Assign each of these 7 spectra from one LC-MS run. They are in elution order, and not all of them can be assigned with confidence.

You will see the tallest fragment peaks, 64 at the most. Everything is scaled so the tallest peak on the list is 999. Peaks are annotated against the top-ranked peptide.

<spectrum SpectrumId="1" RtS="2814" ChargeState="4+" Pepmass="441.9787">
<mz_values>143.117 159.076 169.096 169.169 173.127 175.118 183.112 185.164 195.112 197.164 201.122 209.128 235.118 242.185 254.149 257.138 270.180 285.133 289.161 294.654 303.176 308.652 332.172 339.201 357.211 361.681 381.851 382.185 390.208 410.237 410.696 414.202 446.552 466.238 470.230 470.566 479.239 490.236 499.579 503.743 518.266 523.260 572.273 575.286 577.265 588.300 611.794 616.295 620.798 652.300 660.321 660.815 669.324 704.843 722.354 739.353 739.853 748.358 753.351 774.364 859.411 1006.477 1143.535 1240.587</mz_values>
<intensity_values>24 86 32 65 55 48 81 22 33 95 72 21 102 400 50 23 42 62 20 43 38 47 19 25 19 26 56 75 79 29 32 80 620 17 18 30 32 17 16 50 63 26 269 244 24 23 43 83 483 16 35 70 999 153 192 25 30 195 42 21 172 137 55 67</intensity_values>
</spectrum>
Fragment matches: {"175.12": "y1 +R", "289.16": "y2 +N", "390.21": "y3 +T", "518.27": "y4 +Q", "575.29": "y5 +G", "722.35": "y6 +F", "361.68": "y6++", "859.41": "y7 +H", "1006.48": "y8 +F", "503.74": "y8++", "1143.54": "y9 +H", "572.27": "y9++", "381.85": "y9+++", "1240.59": "y10 +P", "620.80": "y10++", "414.20": "y10+++", "669.32": "y11++ +P", "446.55": "y11+++", "704.84": "y12++ +A", "470.23": "y12+++", "748.36": "y13++ +S", "270.18": "b2 +[+57.0215]-VL", "357.21": "b3 +S", "611.79": "y10-H2O++", "660.32": "y11-H2O++", "660.82": "y11-NH3++", "739.35": "y13-H2O++", "339.20": "b3-H2O", "410.24": "b4-H2O", "242.19": "a2", "159.08": "int SA", "169.10": "int AP", "173.13": "int LS-CO", "183.11": "int LS-H2O", "195.11": "int PP", "201.12": "int LS", "235.12": "int PH", "257.14": "int HF-CO", "285.13": "int HF", "332.17": "int PPH", "382.19": "int PHF", "479.24": "int PPHF", "616.30": "int PPHFH", "470.57": "y12+++ isotope", "739.85": "y13-H2O++ isotope"}
ID: [+57.0215]-VLSAPPHFHFGQTNR 55% / another sequence or form 45%
Measured neutral mass: 1763.886 Da

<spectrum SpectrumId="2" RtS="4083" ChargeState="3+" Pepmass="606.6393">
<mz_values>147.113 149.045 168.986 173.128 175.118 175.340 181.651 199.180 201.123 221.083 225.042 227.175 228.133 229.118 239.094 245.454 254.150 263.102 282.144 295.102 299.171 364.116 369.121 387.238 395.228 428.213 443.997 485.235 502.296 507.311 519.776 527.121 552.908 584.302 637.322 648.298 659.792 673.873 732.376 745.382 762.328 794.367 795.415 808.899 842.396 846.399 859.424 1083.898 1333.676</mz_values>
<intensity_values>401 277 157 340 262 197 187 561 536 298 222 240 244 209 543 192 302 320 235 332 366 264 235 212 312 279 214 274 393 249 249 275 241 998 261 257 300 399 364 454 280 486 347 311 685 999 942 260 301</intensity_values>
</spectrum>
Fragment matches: {"147.11": "y1 +K", "502.30": "y5", "745.38": "y7 +NE", "859.42": "y8 +N", "1333.68": "y12", "299.17": "b2 +[+57.0215]-IQ", "428.21": "b3 +E", "485.24": "b4 +G", "584.30": "b5 +V", "846.40": "b7 +FD", "842.40": "y8-NH3", "282.14": "b2-NH3"}
ID: [+57.0215]-IQEGVFDINNEANGIK 70% / another sequence or form 30%
Measured neutral mass: 1816.896 Da

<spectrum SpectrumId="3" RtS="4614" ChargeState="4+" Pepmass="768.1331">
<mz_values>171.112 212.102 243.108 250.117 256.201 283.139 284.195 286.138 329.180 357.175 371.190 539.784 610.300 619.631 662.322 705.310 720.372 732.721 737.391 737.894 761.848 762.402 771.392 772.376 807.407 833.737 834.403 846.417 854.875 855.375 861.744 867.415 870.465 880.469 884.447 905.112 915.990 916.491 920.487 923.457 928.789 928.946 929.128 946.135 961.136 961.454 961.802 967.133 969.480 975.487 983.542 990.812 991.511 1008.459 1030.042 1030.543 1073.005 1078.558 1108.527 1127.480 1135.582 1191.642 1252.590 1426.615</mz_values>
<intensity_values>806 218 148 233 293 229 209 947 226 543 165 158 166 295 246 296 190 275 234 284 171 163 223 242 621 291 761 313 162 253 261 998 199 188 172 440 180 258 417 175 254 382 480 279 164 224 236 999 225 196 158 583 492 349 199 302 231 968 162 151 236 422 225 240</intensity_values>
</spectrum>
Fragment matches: {"720.37": "y6", "807.41": "y7 +S", "920.49": "y8 +L", "1078.56": "y10 +SA", "539.78": "y10++", "1191.64": "y11 +L", "737.39": "y14++ +PNA", "833.74": "y23+++", "867.42": "y24+++ +T", "905.11": "y25+++ +L", "928.79": "y26+++ +A", "967.13": "y27+++ +D", "990.81": "y28+++ +A", "171.11": "b2 +VA", "286.14": "b3 +D", "357.18": "b4 +A", "329.18": "a4", "212.10": "int PN", "283.14": "int PNA", "371.19": "int ADAL", "737.89": "y14++ isotope", "929.13": "y26+++ isotope"}
ID: VADALTNAVAH[+57.0215]VDDM[+15.9949]PNALSALSDLHAHK 20% / VADALTNAVAHVD[+57.0215]DM[+15.9949]PNALSALSDLHAHK 5% / VADALTNAVAHVDD[+57.0215]M[+15.9949]PNALSALSDLHAHK 5% / another sequence or form 70%
The fragments leave the site open.
Measured neutral mass: 3068.503 Da

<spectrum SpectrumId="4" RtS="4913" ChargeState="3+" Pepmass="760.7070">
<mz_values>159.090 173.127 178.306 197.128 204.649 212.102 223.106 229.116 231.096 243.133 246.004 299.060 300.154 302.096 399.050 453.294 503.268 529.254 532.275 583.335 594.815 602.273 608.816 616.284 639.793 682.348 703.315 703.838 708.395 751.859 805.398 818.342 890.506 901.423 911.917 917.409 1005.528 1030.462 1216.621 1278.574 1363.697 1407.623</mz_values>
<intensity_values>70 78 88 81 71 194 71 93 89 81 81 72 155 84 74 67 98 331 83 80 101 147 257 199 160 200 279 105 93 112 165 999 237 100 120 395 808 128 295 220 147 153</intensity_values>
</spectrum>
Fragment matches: {"529.25": "y4", "616.28": "y5 +S", "703.32": "y6 +S", "818.34": "y7 +D", "917.41": "y8 +V", "300.15": "b2 +[+57.0215]-IE", "890.51": "b7", "1005.53": "b8 +D", "503.27": "b8++", "1216.62": "b10 +PN", "608.82": "b10++", "1363.70": "b11 +F", "682.35": "b11++", "212.10": "int PN", "229.12": "int ID", "243.13": "int EL"}
ID: [+57.0215]-IELLHNIDPNFVDSSPC[+57.0215]PR 30% / IELLH[+57.0215]NIDPNFVDSSPC[+57.0215]PR 20% / IE[+57.0215]LLHNIDPNFVDSSPC[+57.0215]PR 15% / another sequence or form 35%
The fragments leave the site open.
Measured neutral mass: 2279.099 Da

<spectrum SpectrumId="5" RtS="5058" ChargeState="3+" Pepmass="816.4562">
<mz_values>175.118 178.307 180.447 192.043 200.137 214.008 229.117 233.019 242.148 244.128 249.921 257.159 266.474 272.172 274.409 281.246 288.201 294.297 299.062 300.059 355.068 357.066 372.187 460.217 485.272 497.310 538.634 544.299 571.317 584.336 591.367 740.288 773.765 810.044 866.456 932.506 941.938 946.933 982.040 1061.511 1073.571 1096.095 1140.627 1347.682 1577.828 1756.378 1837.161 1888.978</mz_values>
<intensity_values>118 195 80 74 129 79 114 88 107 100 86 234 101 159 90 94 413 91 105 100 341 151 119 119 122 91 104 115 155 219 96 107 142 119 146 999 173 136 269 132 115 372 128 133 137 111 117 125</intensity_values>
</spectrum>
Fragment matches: {"175.12": "y1 +R", "288.20": "y2 +I", "571.32": "y5 +PAD", "1140.63": "y11", "932.51": "y18++", "982.04": "y19++ +V", "1096.10": "y21++ +DI", "773.77": "y22+++ +K", "257.16": "b2 +[+57.0215]-AK", "372.19": "b3 +D", "485.27": "b4 +I", "584.34": "b5 +V", "229.12": "int DI", "244.13": "int KD"}
ID: [+57.0215]-AKDIVPGDIVEIAVGDKVPADIR 35% / AK[+57.0215]DIVPGDIVEIAVGDKVPADIR 5% / another sequence or form 60%
The fragments leave the site open.
Measured neutral mass: 2446.347 Da

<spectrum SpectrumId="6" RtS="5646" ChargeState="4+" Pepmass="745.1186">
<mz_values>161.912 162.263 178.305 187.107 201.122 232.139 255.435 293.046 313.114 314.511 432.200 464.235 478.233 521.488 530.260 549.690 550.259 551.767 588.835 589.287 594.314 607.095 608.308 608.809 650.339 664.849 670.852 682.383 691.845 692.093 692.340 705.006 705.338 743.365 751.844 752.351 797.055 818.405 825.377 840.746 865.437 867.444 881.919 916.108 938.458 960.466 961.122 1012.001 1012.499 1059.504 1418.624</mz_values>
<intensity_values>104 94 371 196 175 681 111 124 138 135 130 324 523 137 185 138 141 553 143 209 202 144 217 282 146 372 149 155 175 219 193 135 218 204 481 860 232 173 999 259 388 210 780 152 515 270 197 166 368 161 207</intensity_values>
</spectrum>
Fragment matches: {"232.14": "y2 +GR", "589.29": "y5 +ELD", "752.35": "y6 +Y", "865.44": "y7 +L", "1059.50": "y9 +GH", "530.26": "y9++", "751.84": "y13++", "825.38": "y14++ +F", "881.92": "y15++ +L", "938.46": "y16++ +I", "1012.00": "y17++ +F", "840.75": "y21+++", "818.41": "b7", "478.23": "b8++ +H", "551.77": "b9++ +F", "608.31": "b10++ +I", "664.85": "b11++ +L", "705.01": "b18+++", "797.06": "b20+++ +LY", "916.11": "b23+++ +ELD", "187.11": "a2", "432.20": "int FHF", "608.81": "b10++ isotope", "705.34": "b18+++ isotope", "1012.50": "y17++ isotope"}
ID: VDDKVNFHFILFNN[+0.9840]VDGHLYELDGR 55% / VDDKVNFHFILFN[+0.9840]NVDGHLYELDGR 40%
The fragments leave the site open.
Organism: Homo sapiens
Measured neutral mass: 2976.445 Da

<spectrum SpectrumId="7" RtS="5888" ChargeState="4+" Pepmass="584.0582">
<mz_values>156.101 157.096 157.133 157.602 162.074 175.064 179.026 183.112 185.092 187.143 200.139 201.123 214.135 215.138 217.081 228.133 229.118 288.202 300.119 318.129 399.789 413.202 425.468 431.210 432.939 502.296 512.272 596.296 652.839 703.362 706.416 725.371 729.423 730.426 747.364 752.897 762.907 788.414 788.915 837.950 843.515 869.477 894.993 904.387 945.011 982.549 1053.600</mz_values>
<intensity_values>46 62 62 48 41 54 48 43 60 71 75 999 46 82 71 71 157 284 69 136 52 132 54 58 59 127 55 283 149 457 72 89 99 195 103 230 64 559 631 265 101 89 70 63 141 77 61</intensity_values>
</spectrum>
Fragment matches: {"288.20": "y2 +LR", "596.30": "y10++", "652.84": "y11++ +I", "703.36": "y12++ +T", "752.90": "y13++ +V", "788.41": "y14++ +A", "837.95": "y15++ +V", "945.01": "y17++ +TL", "229.12": "b2 +DI", "201.12": "a2", "187.14": "int IT-CO", "215.14": "int IT", "217.08": "int TD", "300.12": "int TDT-H2O", "318.13": "int TDT", "431.21": "int ITDT", "788.92": "y14++ isotope"}
ID: DITDTLVAVTISEGAHH[+57.0215]LDLR 15% / DITDTLVAVTISEGAH[+57.0215]HLDLR 15% / DITDTLVAVTISEGAHHLD[+57.0215]LR 5% / another sequence or form 65%
The fragments leave the site open.
Measured neutral mass: 2332.204 Da

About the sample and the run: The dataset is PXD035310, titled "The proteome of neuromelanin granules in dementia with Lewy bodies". The sample was sourced from Homo sapiens. Exploratory study of the proteome of neuromelanin granules and the surrounding substantia nigra tissue, isolated by laser microdissection from post-mortem brains of dementia with Lewy bodies cases and healthy controls. Global label-free data-dependent proteomics was validated by targeted parallel reaction monitoring. Proteins were digested with trypsin. MS2 spectra: HCD, acquired on Orbitrap Fusion Lumos.